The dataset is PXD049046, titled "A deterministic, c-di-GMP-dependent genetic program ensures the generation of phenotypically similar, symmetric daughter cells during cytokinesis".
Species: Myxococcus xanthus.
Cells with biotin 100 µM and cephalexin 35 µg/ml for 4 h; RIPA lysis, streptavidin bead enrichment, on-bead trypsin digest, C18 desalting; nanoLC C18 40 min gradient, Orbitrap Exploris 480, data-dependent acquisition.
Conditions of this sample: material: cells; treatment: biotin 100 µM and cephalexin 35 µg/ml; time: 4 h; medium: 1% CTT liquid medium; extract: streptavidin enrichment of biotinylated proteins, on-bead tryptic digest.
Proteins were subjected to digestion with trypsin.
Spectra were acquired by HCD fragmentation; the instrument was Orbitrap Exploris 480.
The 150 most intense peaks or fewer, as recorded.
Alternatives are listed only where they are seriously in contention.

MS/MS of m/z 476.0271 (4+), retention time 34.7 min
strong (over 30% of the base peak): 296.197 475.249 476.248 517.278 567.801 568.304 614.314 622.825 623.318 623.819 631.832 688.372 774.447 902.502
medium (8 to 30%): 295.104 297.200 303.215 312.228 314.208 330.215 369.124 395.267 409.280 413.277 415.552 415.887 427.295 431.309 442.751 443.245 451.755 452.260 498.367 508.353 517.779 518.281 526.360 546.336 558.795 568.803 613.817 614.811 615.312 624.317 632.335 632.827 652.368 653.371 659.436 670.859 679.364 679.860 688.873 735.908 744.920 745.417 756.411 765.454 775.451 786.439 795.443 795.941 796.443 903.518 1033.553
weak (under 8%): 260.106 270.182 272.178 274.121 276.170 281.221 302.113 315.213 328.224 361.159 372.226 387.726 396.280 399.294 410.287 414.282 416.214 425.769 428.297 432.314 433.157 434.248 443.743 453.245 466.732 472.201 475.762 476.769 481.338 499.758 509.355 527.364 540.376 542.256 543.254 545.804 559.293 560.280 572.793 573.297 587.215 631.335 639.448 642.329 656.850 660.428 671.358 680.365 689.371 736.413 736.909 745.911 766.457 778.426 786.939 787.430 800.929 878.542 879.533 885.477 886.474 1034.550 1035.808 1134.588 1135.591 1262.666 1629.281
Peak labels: 303.215 (y2+) | 431.309 (y3+) | 546.336 (y4+) | 330.215 (y5++) | 774.447 (y6+) | 387.726 (y6++) | 902.502 (y7+) | 451.755 (y7++) | 1033.553 (y8+) | 517.278 (y8++) | 1134.588 (y9+) | 567.801 (y9++) | 1262.666 (y10+) | 631.832 (y10++) | 688.372 (y11++) | 744.920 (y12++) | 795.443 (y13++) | 312.228 (b3+) | 413.277 (b4+) | 526.360 (b5+) | 639.448 (b6+) | 885.477 (y7-NH3+) | 442.751 (y7-H2O++) | 443.245 (y7-NH3++) | 558.795 (y9-H2O++) | 622.825 (y10-H2O++) | 623.318 (y10-NH3++) | 679.364 (y11-H2O++) | 735.908 (y12-H2O++) | 786.439 (y13-H2O++) | 395.267 (b4-H2O+) | 508.353 (b5-H2O+) | 498.367 (a5+) | 260.106 (internal MQ) | 296.197 (internal LVT-H2O) | 314.208 (internal LVT) | 328.224 (internal TLL) | 372.226 (internal DKK) | 427.295 (internal LVTL) | 472.201 (internal QDLD) | 297.200 (internal LVT-H2O isotope) | 315.213 (internal LVT isotope) | 414.282 (b4+ isotope) | 428.297 (internal LVTL isotope) | 432.314 (y3+ isotope) | 443.743 (y7-NH3++ isotope) | 452.260 (y7++ isotope) | 509.355 (b5-H2O+ isotope) | 517.779 (y8++ isotope) | 518.281 (y8++ 2nd isotope) | 527.364 (b5+ isotope) | 559.293 (y9-H2O++ isotope) | 568.304 (y9++ isotope) | 568.803 (y9++ 2nd isotope) | 623.819 (y10-NH3++ isotope) | 624.317 (y10-NH3++ 2nd isotope) | 632.335 (y10++ isotope) | 679.860 (y11-H2O++ isotope) | 680.365 (y11-H2O++ 2nd isotope) | 688.873 (y11++ isotope) | 689.371 (y11++ 2nd isotope) | 736.413 (y12-H2O++ isotope) | 736.909 (y12-H2O++ 2nd isotope) | 745.417 (y12++ isotope) | 775.451 (y6+ isotope) | 786.939 (y13-H2O++ isotope) | 795.941 (y13++ isotope) | 796.443 (y13++ 2nd isotope) | 886.474 (y7-NH3+ isotope) | 1034.550 (y8+ isotope) | 1135.591 (y9+ isotope)
Best match: VLVTLLQTMQDLDKKR - 0.99
Molecular formula: C83H149N23O25S | Calculated mass: 1900.0816 Da | Precursor mass error: -1.2 ppm | Share of listed intensity explained: 69% | Bond coverage: 12 of 15 | Residues whose order the peaks leave open: V1-V3, K15-R16